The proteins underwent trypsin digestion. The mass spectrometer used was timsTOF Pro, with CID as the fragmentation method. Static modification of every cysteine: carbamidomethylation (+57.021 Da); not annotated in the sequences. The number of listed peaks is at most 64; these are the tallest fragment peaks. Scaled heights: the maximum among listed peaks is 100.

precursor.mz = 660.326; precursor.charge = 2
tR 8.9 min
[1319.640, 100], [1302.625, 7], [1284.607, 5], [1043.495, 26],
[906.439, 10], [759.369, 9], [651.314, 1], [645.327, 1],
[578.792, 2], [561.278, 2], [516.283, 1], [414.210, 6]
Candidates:
  YLHFNENVQR [99%]
Calculated monoisotopic mass: 1318.6418 Da
Bonds covered: 6 of 9
Measured neutral mass: 1318.637 Da
Order not fixed by the main ion series: N7-R10
Fragment matches: 1319.640 (precursor), 1043.495 (y8), 906.439 (y7), 759.369 (y6), 414.210 (b3), 578.792 (y9 2+), 561.278 (b4), 516.283 (y4), 645.327 (y5), 651.314 (precursor-H2O 2+)